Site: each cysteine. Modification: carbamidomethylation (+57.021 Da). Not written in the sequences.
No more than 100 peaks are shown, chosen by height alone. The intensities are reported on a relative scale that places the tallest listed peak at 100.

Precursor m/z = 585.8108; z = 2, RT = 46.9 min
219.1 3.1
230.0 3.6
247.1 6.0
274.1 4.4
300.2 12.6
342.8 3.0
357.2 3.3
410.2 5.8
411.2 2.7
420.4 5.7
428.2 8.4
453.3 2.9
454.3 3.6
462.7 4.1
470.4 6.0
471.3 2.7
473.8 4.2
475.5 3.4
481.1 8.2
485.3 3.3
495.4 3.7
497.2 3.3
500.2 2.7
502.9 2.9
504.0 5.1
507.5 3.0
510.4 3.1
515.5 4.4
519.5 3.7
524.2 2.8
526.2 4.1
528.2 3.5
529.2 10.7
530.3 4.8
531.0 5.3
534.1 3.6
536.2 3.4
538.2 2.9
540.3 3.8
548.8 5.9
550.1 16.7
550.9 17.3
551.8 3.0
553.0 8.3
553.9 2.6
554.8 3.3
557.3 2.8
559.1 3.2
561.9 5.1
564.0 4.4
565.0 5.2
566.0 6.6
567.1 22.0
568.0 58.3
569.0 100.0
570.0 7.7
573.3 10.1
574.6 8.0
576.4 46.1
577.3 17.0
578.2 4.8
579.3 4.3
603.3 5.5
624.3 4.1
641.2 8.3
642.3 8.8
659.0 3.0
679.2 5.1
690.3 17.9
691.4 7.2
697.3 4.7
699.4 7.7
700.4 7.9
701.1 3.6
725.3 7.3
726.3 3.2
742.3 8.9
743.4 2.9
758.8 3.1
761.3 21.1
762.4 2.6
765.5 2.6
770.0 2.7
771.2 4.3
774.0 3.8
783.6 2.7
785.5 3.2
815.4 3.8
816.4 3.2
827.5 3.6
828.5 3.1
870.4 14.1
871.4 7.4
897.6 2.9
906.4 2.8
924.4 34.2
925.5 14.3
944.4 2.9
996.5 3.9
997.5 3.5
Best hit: VFYASESLVR
Confidence in the match: very high, 99%
PTMs: none; Monoisotopic mass: 1169.6081 Da; Share of listed intensity explained: 26%; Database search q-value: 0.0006; Measured neutral mass: 1169.607 Da; Order taken from the database: V1-F2, E6-L8
Interpreted peaks:
y2	274.1
y5	603.3
y6	690.3
y7	761.3
y8	924.4
b2	247.1
b3	410.2
b4	481.1
b9	996.5
y8-H2O	906.4
b5-H2O	550.1
b6-H2O	679.2
a2	219.1
precursor-H2O^2	576.4
y6 M+1	691.4
y7 M+1	762.4
y8 M+1	925.5

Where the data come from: Digested with trypsin. The peptide ions were fragmented by CID. MS2 resolution: low (0.5 m/z tolerance).